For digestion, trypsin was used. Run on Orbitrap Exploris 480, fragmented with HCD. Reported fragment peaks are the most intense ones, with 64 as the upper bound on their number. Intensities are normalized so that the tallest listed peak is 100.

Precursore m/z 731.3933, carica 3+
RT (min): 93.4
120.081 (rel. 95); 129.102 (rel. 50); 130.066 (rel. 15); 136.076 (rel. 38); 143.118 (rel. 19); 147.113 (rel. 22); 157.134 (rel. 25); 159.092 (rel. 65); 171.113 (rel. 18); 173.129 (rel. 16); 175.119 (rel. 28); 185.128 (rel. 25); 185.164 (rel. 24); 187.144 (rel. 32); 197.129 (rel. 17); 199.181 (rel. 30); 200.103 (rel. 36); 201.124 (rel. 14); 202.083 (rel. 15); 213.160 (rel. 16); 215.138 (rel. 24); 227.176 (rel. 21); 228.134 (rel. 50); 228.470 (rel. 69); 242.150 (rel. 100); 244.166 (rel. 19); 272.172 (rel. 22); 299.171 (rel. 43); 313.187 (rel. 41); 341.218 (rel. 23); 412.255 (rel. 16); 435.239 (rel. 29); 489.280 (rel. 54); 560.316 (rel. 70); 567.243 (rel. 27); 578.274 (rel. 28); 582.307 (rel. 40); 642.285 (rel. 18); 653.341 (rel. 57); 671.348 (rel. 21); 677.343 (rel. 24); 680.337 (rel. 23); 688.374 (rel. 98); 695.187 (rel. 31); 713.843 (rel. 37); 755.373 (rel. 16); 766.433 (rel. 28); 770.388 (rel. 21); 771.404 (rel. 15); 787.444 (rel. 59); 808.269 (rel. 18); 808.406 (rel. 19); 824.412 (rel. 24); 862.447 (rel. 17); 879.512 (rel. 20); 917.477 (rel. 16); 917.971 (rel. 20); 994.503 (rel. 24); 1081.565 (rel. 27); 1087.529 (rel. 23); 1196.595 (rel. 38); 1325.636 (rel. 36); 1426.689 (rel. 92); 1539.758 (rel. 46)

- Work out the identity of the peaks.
  * 147.113 = y1
* 435.239 = y4
* 582.307 = y5
* 653.341 = y6
* 766.433 = y7
* 879.512 = y8
* 1081.565 = y10
* 1196.595 = y11
* 1325.636 = y12
* 1426.689 = y13
* 713.843 = y13^2
* 1539.758 = y14
* 770.388 = y14^2
* 862.447 = y16^2
* 242.150 = b3
* 341.218 = b4
* 129.102 = y1-H2O
* 917.477 = y17-H2O^2
* 917.971 = y17-NH3^2
* 299.171 = int(VQA)
* 313.187 = int(QAI)
* 412.255 = int(IVQA)
* 120.081 = imm. F

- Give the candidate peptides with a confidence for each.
  - AGIVQAIITEDSDLLAFGCKK | confident